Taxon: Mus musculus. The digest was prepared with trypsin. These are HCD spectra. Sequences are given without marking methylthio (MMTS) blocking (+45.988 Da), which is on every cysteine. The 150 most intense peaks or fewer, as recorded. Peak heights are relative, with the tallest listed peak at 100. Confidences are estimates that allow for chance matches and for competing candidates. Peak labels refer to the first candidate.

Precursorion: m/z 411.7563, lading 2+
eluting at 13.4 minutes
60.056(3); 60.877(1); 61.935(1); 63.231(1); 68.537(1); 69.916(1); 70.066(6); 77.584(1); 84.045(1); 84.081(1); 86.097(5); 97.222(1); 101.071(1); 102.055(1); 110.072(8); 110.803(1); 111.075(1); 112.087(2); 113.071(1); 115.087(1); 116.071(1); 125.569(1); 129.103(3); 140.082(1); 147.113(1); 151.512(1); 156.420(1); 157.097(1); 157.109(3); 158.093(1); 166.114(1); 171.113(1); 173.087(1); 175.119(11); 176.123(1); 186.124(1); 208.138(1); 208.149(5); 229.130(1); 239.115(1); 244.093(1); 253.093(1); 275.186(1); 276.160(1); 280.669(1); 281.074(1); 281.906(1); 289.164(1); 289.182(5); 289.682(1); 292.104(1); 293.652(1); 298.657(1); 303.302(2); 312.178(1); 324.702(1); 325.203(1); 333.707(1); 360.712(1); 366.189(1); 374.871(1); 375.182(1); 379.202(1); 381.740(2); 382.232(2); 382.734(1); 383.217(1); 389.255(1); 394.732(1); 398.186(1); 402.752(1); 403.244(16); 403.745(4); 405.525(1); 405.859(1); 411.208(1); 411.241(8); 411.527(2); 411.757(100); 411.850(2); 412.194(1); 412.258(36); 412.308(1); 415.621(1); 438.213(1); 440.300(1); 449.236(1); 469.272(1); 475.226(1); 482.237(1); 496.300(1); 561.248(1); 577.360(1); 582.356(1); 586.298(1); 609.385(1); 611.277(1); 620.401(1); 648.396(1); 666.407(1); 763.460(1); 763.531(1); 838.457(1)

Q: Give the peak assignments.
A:
- 86.097: L/I immonium
- 110.072: H immonium
- 111.075: H immonium isotope
- 112.087: R-NH3 immonium
- 157.109: y1-H2O+
- 158.093: y1-NH3+
- 171.113: int. GI
- 175.119: y1+
- 176.123: y1+ isotope
- 229.130: y2-NH3+
- 280.669: b5-NH3++
- 289.182: b5++
- 289.682: b5++ isotope
- 324.702: b6++
- 325.203: b6++ isotope
- 333.707: y6++
- 366.189: y3-NH3+
- 383.217: y3+
- 402.752: precursor-H2O++
- 403.244: precursor-NH3++
- 403.745: precursor-NH3++ isotope
- 411.757: precursor++
- 412.258: precursor++ isotope
- 412.308: a4+
- 440.300: b4+
- 496.300: y4+
- 577.360: b5+
- 609.385: y5+
- 620.401: a6+
- 648.396: b6+
- 666.407: y6+

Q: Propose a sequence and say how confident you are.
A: RGIIHAR, near certain, 99%

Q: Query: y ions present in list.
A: y1, y3, y4, y5 and y6.